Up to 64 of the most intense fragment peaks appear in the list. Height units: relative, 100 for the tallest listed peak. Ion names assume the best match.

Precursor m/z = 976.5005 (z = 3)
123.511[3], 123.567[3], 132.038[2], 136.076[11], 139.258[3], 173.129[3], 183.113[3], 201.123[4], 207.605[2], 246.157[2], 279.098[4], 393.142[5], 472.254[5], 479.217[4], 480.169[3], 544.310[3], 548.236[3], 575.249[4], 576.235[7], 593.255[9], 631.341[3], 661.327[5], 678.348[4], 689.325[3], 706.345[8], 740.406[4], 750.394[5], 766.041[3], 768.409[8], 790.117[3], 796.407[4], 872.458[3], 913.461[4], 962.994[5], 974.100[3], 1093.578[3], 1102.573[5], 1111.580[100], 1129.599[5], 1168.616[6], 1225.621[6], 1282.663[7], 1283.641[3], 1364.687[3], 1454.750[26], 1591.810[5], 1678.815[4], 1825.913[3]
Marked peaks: 246.157 = y2 +AR, 472.254 = y4 +PE, 872.458 = y8, 1129.599 = y11 +GTV, 1454.750 = y14 +PEV, 1591.810 = y15 +H, 796.407 = y15²⁺, 1678.815 = y16 +S, 1825.913 = y17 +F, 913.461 = y17²⁺, 962.994 = y18²⁺ +V, 1111.580 = y21²⁺ +PTV, 1282.663 = y24²⁺ +DNI, 201.123 = b2 +LS, 479.217 = b4 +YD, 593.255 = b5 +N, 706.345 = b6 +I, 1102.573 = b10, 183.113 = b2-H2O, 575.249 = b5-H2O, 576.235 = b5-NH3, 689.325 = b6-NH3, 173.129 = a2, 678.348 = a6, 279.098 = internal YD, 393.142 = internal YDN, 136.076 = imm. Y
Rank 1: LSYDNIPTVVFSHPEVGTVGLTEPEAR, probability 0.99
Modifications: none; Theoretical neutral mass: 2926.4713 Da; Bonds covered: 14 of 26; Taxon: Aspergillus oryzae; Residues whose order the peaks leave open: L1-S2, P7-V9, P14-V16, G17-V19, G20-E23, P24-E25, A26-R27

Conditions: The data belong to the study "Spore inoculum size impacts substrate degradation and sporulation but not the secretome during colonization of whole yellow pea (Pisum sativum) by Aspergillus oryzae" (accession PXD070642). Organisms in this study: Lathyrus oleraceus and Aspergillus oryzae RIB40. The study asks how spore inoculum size affects solid-state fermentation of whole yellow pea by Aspergillus oryzae, grown for 7 days. Aqueous extracts of colonized peas from different inoculum sizes were compared by secretome proteomics, alongside enzyme assays, colonization, biomass loss and sporulation. Experimental condition: material: aqueous extract of colonized pea; time: 7 days; medium: whole yellow pea (solid-state fermentation). Proteolytic enzyme: trypsin. The instrument used was Orbitrap Exploris 480.